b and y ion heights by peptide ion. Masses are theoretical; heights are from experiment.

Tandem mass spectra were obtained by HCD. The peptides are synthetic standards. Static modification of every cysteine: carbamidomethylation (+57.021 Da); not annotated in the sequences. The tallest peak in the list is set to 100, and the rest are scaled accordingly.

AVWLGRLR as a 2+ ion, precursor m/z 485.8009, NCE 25
171.113	43	b2
175.119	83	y1
288.203	10	y2
357.192	35	b3
400.748	100	y6++
450.282	19	y7++
501.326	19	y4
614.410	30	y5
683.399	12	b6
796.483	31	b7
800.489	15	y6

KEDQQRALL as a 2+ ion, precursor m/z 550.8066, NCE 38
132.102	8	y1
245.186	5	y2
251.119	2	b4++
258.145	10	b2
373.172	13	b3
393.199	16	b6++
428.717	16	b7++
472.324	15	y4
485.259	13	b8++
501.230	2	b4
600.383	21	y5
629.289	3	b5
728.441	64	y6
785.390	2	b6
843.468	89	y7
856.427	3	b7
969.511	1	b8
972.511	100	y8

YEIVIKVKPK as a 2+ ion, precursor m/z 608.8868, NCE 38
147.113	5	y1
244.166	36	y2
293.113	100	b2
356.758	5	y6++
372.261	16	y3
406.197	32	b3
406.292	4	y7++
462.834	16	y8++
471.329	11	y4
505.266	11	b4
527.355	3	y9++
599.424	23	y5
712.508	29	y6
811.576	27	y7
845.513	4	b7
924.660	15	y8
1053.703	3	y9

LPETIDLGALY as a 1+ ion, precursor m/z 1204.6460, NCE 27
211.144	12	b2
295.165	2	y2
340.187	8	b3
366.202	1	y3
423.224	31	y4
441.234	41	b4
536.308	22	y5
554.318	23	b5
651.335	33	y6
669.345	95	b6
764.419	23	y7
782.429	34	b7
839.451	20	b8
865.467	4	y8
910.488	100	b9
1023.572	69	b10
1091.562	9	y10

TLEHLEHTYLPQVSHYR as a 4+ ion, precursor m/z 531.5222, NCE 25
215.139	29	b2
238.124	5	y3++
281.640	12	y4++
331.174	5	y5++
338.182	7	y2
344.182	2	b3
421.888	2	y10+++
430.717	14	b7++
443.730	50	y7++
467.574	7	y11+++
475.241	17	y3
481.241	17	b4
488.249	5	b12+++
500.272	17	y8++
510.588	2	y12+++
521.272	5	b13+++
548.283	7	y13+++
562.273	40	y4
562.772	10	b9++
581.804	10	y9++
593.969	24	y14+++
619.314	29	b10++
632.328	14	y10++
636.983	100	y15+++
661.342	17	y5
667.841	5	b11++
674.678	7	y16+++
700.857	2	y11++
723.367	7	b6
731.870	17	b12++
789.400	2	y6
821.920	2	y13++
886.453	14	y7
1237.621	5	b10

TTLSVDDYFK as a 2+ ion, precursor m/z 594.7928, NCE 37
147.113	35	y1
203.103	86	b2
294.181	83	y2
316.187	2	b3
403.219	2	b4
457.245	55	y3
572.271	41	y4
687.298	49	y5
786.367	35	y6
873.399	100	y7
986.483	43	y8
1087.531	3	y9

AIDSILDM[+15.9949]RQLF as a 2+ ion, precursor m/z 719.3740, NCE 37
166.086	21	y1
185.128	100	b2
279.170	6	y2
300.155	47	b3
387.187	55	b4
500.271	10	b5
563.330	17	y4
710.365	47	y5
825.392	29	y6
938.476	47	y7
1051.560	7	y8
1138.593	8	y9
1253.620	15	y10

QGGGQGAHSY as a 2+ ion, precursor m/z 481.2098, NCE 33
182.081	24	y1
186.087	26	b2
243.109	15	b3
269.113	40	y2
300.130	60	b4
390.673	17	b9++
406.172	60	y3
477.209	18	y4
534.231	100	y5
776.332	23	y8
833.354	23	y9

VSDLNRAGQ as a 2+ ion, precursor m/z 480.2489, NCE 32
187.108	20	b2
302.135	25	b3
415.219	2	b4
431.236	34	y4
529.262	4	b5
545.279	73	y5
658.363	48	y6
773.390	76	y7
860.422	100	y8

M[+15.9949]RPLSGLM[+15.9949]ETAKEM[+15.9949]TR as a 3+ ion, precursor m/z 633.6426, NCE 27
426.716	67	y7++
459.730	67	b8++
491.237	33	y8++
524.252	67	b9++
552.245	67	y4
564.755	33	y9++
574.776	33	b10++
601.313	67	b5
658.334	33	b6
680.340	67	y5
751.377	100	y6
771.418	100	b7
798.392	67	y14++
852.424	33	y7
981.467	33	y8

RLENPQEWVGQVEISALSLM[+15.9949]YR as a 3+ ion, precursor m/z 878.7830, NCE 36
175.119	18	y1
243.112	4	y3++
270.192	3	b2
338.182	14	y2
369.698	6	b6++
399.235	16	b3
434.220	18	b7++
485.218	7	y3
513.278	51	b4
527.259	20	b8++
576.793	17	b9++
598.302	11	y4
605.304	6	b10++
610.331	3	b5
685.334	28	y5
718.868	9	b12++
738.389	25	b6
783.389	4	b13++
798.418	20	y6
867.432	100	b7
869.455	25	y7
956.487	34	y8
1053.511	54	b8
1069.571	15	y9
1152.580	34	b9
1198.614	21	y10
1209.601	19	b10
1297.682	5	y11
1337.660	25	b11
1436.728	3	b12
1482.762	6	y13
1565.771	7	b13
1581.830	3	y14

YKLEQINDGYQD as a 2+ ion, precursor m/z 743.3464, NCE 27
134.045	15	y1
262.103	100	y2
292.166	35	b2
405.250	15	b3
531.267	17	b9++
534.292	37	b4
612.798	13	b10++
662.351	28	b5
676.828	20	b11++
711.258	25	y6
775.435	47	b6
824.342	14	y7
889.478	22	b7
1004.505	37	b8
1061.526	75	b9
1224.589	86	b10

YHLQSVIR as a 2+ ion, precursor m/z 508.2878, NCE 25
175.119	4	y1
288.203	2	y2
301.130	71	b2
387.271	1	y3
414.214	22	b3
426.756	57	y7++
474.303	9	y4
542.272	4	b4
602.362	34	y5
715.446	100	y6
728.373	2	b6
841.457	2	b7
852.505	2	y7